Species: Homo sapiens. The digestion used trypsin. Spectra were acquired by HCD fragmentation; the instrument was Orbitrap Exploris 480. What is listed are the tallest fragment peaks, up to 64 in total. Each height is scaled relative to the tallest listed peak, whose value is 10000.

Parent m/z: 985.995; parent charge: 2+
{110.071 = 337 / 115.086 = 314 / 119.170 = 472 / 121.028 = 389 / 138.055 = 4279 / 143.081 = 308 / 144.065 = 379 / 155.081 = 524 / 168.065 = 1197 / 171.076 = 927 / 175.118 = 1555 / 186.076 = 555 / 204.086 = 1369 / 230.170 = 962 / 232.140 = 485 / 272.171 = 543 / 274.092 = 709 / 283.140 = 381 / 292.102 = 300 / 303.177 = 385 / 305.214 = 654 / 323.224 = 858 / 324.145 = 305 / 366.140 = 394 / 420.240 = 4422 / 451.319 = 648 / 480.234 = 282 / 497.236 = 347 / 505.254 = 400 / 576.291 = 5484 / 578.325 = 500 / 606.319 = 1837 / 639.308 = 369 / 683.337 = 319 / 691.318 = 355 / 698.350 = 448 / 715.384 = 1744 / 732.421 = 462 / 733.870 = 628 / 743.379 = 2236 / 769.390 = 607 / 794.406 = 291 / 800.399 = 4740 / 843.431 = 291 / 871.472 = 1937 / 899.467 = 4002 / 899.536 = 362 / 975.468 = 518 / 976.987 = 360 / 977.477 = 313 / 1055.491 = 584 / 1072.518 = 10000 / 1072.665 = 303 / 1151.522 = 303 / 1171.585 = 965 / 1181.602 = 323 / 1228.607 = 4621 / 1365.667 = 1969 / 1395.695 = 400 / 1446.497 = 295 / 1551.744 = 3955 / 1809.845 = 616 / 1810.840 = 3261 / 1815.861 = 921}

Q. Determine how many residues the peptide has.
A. It has 16 residues.

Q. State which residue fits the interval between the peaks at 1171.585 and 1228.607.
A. For a gap of 57.022, the match is glycine (G), with residue mass 57.021.

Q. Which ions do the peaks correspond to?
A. y1+ +R = 175.118; y2+ +G = 232.140; y3+ +A = 303.177; y5+ +AM = 505.254; y6+ +A = 576.291; y7+ +D = 691.318; y10+ +GQV = 975.468; y11+ +P = 1072.518; y12+ +V = 1171.585; y13+ +G = 1228.607; y14+ +H = 1365.667; y14++ = 683.337; y15+ +W = 1551.744; b1+ +[TMTpro]-D = 420.240; b2+ +W = 606.319; b3+ +H = 743.379; b4+ +G = 800.399; b5+ +V = 899.467; b8+ +PGQ = 1181.602; b10+ +VD = 1395.695; b10++ = 698.350; b11++ +A = 733.870; b12++ +A = 769.390; y11-NH3+ = 1055.491; a2+ = 578.325; a3+ = 715.384; a5+ = 871.472; precursor-H2O++ = 976.987; precursor-NH3++ = 977.477; internal AA-CO = 115.086; internal AA = 143.081; internal PG = 155.081; internal PGQ = 283.140; internal WH = 324.145; internal WHGV = 480.234; internal PGQVD = 497.236; imm H = 110.071; intact tag = 305.214

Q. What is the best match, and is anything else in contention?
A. [TMTpro]-DWHGVPGQVDAAMAGR
Conf.: 99%
Other contenders: none found

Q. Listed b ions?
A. b1, b2, b3, b4, b5, b8, b10, b11 and b12.